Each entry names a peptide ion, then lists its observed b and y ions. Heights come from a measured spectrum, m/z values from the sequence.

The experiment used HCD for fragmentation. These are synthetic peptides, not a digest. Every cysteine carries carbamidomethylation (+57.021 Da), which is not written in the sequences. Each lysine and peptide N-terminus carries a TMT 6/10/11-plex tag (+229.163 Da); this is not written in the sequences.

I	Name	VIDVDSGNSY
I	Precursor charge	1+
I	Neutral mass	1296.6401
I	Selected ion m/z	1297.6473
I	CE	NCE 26
|| peak_mz || RelativeIntensity || Ion ||
|| 329.2386 || 21 || b1 ||
|| 442.3227 || 27 || b2 ||
|| 527.2096 || 1 || y5 ||
|| 557.3496 || 74 || b3 ||
|| 642.2366 || 1 || y6 ||
|| 656.4180 || 40 || b4 ||
|| 741.3050 || 1 || y7 ||
|| 771.4450 || 100 || b5 ||
|| 856.3319 || 1 || y8 ||
|| 858.4770 || 27 || b6 ||
|| 915.4985 || 16 || b7 ||
|| 969.4160 || 5 || y9 ||
|| 1029.5414 || 38 || b8 ||
|| 1116.5735 || 35 || b9 ||

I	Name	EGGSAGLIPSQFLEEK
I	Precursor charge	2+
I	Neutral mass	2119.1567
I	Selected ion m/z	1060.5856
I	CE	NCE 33
|| peak_mz || RelativeIntensity || Ion ||
|| 359.2128 || 15 || b1 ||
|| 376.2757 || 32 || y1 ||
|| 416.2343 || 5 || b2 ||
|| 473.2557 || 5 || b3 ||
|| 505.3183 || 24 || y2 ||
|| 560.2878 || 12 || b4 ||
|| 631.3249 || 15 || b5 ||
|| 634.3609 || 18 || y3 ||
|| 688.3463 || 27 || b6 ||
|| 747.4450 || 10 || y4 ||
|| 801.4304 || 73 || b7 ||
|| 894.5134 || 9 || y5 ||
|| 914.5145 || 95 || b8 ||
|| 1022.5720 || 5 || y6 ||
|| 1109.6040 || 6 || y7 ||
|| 1206.6567 || 100 || y8 ||
|| 1226.6578 || 4 || b11 ||
|| 1319.7408 || 14 || y9 ||
|| 1373.7262 || 4 || b12 ||
|| 1432.8250 || 3 || y10 ||
|| 1486.8103 || 3 || b13 ||
|| 1489.8463 || 7 || y11 ||
|| 1560.8834 || 2 || y12 ||
|| 1615.8529 || 4 || b14 ||

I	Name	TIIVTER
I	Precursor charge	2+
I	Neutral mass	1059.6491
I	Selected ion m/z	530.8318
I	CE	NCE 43
|| peak_mz || RelativeIntensity || Ion ||
|| 175.1190 || 100 || y1 ||
|| 304.1616 || 7 || y2 ||
|| 331.2179 || 33 || b1 ||
|| 405.2092 || 5 || y3 ||
|| 444.3019 || 43 || b2 ||
|| 504.2776 || 5 || y4 ||
|| 557.3860 || 41 || b3 ||
|| 617.3617 || 6 || y5 ||
|| 656.4544 || 14 || b4 ||
|| 730.4457 || 6 || y6 ||
|| 757.5021 || 4 || b5 ||

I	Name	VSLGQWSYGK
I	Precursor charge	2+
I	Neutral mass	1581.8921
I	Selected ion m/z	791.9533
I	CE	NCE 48
|| peak_mz || RelativeIntensity || Ion ||
|| 329.2386 || 100 || b1 ||
|| 376.2757 || 23 || y1 ||
|| 416.2707 || 98 || b2 ||
|| 433.2972 || 45 || y2 ||
|| 529.3547 || 22 || b3 ||
|| 586.3762 || 35 || b4 ||
|| 596.3605 || 19 || y3 ||
|| 683.3926 || 17 || y4 ||
|| 714.4348 || 24 || b5 ||
|| 869.4719 || 5 || y5 ||
|| 900.5141 || 3 || b6 ||
|| 987.5461 || 2 || b7 ||
|| 997.5305 || 1 || y6 ||
|| 1054.5519 || 2 || y7 ||

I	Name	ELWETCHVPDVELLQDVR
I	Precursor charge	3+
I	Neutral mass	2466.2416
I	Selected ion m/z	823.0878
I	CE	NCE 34
|| peak_mz || RelativeIntensity || Ion ||
|| 175.1190 || 5 || y1 ||
|| 274.1874 || 42 || y2 ||
|| 359.2128 || 3 || b1 ||
|| 389.2143 || 2 || y3 ||
|| 472.2969 || 5 || b2 ||
|| 517.2729 || 3 || y4 ||
|| 592.3195 || 5 || y10^2 ||
|| 593.2816 || 85 || b7^2 ||
|| 630.3569 || 4 || y5 ||
|| 641.8537 || 1 || y11^2 ||
|| 642.8159 || 30 || b8^2 ||
|| 658.3762 || 7 || b3 ||
|| 743.4410 || 7 || y6 ||
|| 748.8557 || 3 || b10^2 ||
|| 787.4188 || 14 || b4 ||
|| 798.3899 || 1 || b11^2 ||
|| 862.9112 || 3 || b12^2 ||
|| 872.4836 || 5 || y7 ||
|| 888.4664 || 14 || b5 ||
|| 919.4532 || 3 || b13^2 ||
|| 971.5520 || 13 || y8 ||
|| 1048.4971 || 44 || b6 ||
|| 1086.5790 || 4 || y9 ||
|| 1097.5381 || 3 || b16^2 ||
|| 1183.6317 || 100 || y10 ||
|| 1282.7002 || 6 || y11 ||
|| 1284.6244 || 4 || b8 ||

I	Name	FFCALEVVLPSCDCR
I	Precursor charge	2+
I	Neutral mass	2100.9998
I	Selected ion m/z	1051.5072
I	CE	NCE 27
|| peak_mz || RelativeIntensity || Ion ||
|| 175.1190 || 5 || y1 ||
|| 335.1496 || 99 || y2 ||
|| 377.2386 || 27 || b1 ||
|| 684.3377 || 10 || b3 ||
|| 697.2392 || 3 || y5 ||
|| 755.3748 || 16 || b4 ||
|| 794.2920 || 100 || y6 ||
|| 868.4589 || 23 || b5 ||
|| 907.3760 || 42 || y7 ||
|| 997.5015 || 40 || b6 ||
|| 1006.4445 || 41 || y8 ||
|| 1096.5698 || 41 || b7 ||
|| 1105.5128 || 26 || y9 ||
|| 1195.6383 || 41 || b8 ||
|| 1234.5554 || 12 || y10 ||
|| 1308.7223 || 50 || b9 ||
|| 1347.6395 || 10 || y11 ||
|| 1418.6766 || 6 || y12 ||
|| 1578.7073 || 9 || y13 ||
|| 1725.7758 || 5 || y14 ||
|| 1767.8647 || 6 || b13 ||

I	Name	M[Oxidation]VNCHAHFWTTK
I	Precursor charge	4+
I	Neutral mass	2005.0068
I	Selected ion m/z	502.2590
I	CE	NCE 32
|| peak_mz || RelativeIntensity || Ion ||
|| 239.1653 || 6 || y2^2 ||
|| 289.6892 || 2 || y3^2 ||
|| 365.8390 || 5 || b7^3 ||
|| 376.2757 || 51 || y1 ||
|| 377.2056 || 5 || b1 ||
|| 382.7289 || 2 || y4^2 ||
|| 414.8618 || 3 || b8^3 ||
|| 444.2069 || 12 || b5^2 ||
|| 476.2740 || 2 || b2 ||
|| 476.8883 || 16 || b9^3 ||
|| 477.3234 || 96 || y2 ||
|| 479.7255 || 20 || b6^2 ||
|| 510.5708 || 5 || b10^3 ||
|| 524.7925 || 2 || y6^2 ||
|| 548.2549 || 76 || b7^2 ||
|| 578.3711 || 100 || y3 ||
|| 621.7891 || 42 || b8^2 ||
|| 628.8405 || 3 || y8^2 ||
|| 708.8558 || 2 || y9^2 ||
|| 714.8288 || 4 || b9^2 ||
|| 750.3476 || 5 || b4 ||
|| 764.4504 || 12 || y4 ||
|| 765.8773 || 1 || y10^2 ||
|| 887.4065 || 4 || b5 ||
|| 911.5188 || 2 || y5 ||
|| 958.4436 || 12 || b6 ||

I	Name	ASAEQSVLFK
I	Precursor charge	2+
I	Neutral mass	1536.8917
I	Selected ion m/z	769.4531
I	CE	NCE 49
|| peak_mz || RelativeIntensity || Ion ||
|| 301.2073 || 96 || b1 ||
|| 376.2757 || 54 || y1 ||
|| 388.2393 || 100 || b2 ||
|| 459.2765 || 58 || b3 ||
|| 523.3442 || 28 || y2 ||
|| 588.3190 || 72 || b4 ||
|| 636.4282 || 14 || y3 ||
|| 716.3776 || 45 || b5 ||
|| 735.4966 || 3 || y4 ||
|| 803.4097 || 36 || b6 ||
|| 822.5287 || 2 || y5 ||
|| 902.4781 || 6 || b7 ||
|| 1015.5621 || 2 || b8 ||

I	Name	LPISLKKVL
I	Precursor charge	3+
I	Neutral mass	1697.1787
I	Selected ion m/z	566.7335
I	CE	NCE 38
|| peak_mz || RelativeIntensity || Ion ||
|| 231.1703 || 3 || y2 ||
|| 343.2543 || 52 || b1 ||
|| 473.3467 || 2 || y4^2 ||
|| 529.8887 || 3 || y5^2 ||
|| 553.3911 || 2 || b3 ||
|| 555.8862 || 3 || b6^2 ||
|| 573.4047 || 11 || y6^2 ||
|| 588.4282 || 4 || y3 ||
|| 629.9468 || 3 || y7^2 ||
|| 640.4232 || 2 || b4 ||
|| 678.4731 || 100 || y8^2 ||
|| 1145.8022 || 2 || y6 ||